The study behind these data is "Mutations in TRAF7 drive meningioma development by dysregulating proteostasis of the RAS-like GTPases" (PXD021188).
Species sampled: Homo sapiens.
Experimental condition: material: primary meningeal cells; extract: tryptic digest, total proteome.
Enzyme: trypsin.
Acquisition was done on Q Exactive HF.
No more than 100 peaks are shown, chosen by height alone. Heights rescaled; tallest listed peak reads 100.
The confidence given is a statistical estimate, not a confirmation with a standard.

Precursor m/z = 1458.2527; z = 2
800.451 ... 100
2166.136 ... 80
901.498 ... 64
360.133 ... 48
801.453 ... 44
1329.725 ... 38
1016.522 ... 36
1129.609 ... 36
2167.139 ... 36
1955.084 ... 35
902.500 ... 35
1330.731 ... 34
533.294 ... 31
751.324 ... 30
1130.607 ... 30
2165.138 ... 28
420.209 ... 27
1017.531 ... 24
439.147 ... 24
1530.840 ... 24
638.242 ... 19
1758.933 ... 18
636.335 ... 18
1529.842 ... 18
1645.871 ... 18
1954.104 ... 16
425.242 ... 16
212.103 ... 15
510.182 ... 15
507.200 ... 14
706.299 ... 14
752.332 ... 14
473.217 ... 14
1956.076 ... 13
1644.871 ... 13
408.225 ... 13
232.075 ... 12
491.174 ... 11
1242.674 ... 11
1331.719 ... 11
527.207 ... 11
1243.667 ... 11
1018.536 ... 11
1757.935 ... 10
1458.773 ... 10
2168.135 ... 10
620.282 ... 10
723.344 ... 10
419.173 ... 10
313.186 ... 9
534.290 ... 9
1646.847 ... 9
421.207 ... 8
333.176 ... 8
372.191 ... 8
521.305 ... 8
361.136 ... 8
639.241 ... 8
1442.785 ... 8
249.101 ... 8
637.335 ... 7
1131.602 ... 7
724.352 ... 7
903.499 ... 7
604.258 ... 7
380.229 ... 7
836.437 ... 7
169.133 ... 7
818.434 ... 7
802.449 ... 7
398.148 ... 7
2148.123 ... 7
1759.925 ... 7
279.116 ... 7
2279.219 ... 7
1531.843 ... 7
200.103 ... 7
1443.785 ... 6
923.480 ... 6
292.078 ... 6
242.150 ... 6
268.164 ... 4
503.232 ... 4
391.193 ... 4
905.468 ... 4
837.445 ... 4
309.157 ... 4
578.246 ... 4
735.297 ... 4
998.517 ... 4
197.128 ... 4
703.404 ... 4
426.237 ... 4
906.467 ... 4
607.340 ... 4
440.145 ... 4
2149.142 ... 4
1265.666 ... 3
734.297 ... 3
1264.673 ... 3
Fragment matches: 333.176 (y3+), 420.209 (y4+), 533.294 (y5+), 703.404 (y7+), 800.451 (y8+), 901.498 (y9+), 1016.522 (y10+), 1129.609 (y11+), 1329.725 (y13+), 1529.842 (y15+), 1644.871 (y16+), 1757.935 (y17+), 2165.138 (y21+), 279.116 (b2+), 439.147 (b3+), 510.182 (b4+), 638.242 (b5+), 751.324 (b6+), 998.517 (y10-H2O+), 2148.123 (y21-NH3+), 734.297 (b6-NH3+), 169.133 (int PV-CO), 197.128 (int PV), 200.103 (int AQ), 212.103 (int PN), 232.075 (int C(cam)A), 242.150 (int QL), 268.164 (int PGI), 292.078 (int MC(cam)), 309.157 (int PNP), 313.186 (int AQL), 360.133 (int C(cam)AQ), 408.225 (int PNPV), 425.242 (int PVLD), 473.217 (int C(cam)AQL), 491.174 (int MC(cam)AQ), 521.305 (int PNPVL), 636.335 (int PNPVLD), 361.136 (int C(cam)AQ M+1), 637.335 (int PNPVLD M+1), 639.241 (b5+ M+1), 752.332 (b6+ M+1), 801.453 (y8+ M+1), 802.449 (y8+ M+2), 902.500 (y9+ M+1), 903.499 (y9+ M+2), 1017.531 (y10+ M+1), 1018.536 (y10+ M+2), 1130.607 (y11+ M+1), 1131.602 (y11+ M+2), 1330.731 (y13+ M+1), 1530.840 (y15+ M+1), 1531.843 (y15+ M+2), 1645.871 (y16+ M+1), 1758.933 (y17+ M+1), 1759.925 (y17+ M+2), 2149.142 (y21-NH3+ M+1)
Potential peptides:
* FMC(cam)AQLPNPVLDSISIIDTPGILSGEK	almost certain
Theoretical neutral mass: 2914.4820 Da | Mass error: +3.0 ppm | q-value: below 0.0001 | Protein's organism: Homo sapiens | Observed mass: 2914.491 Da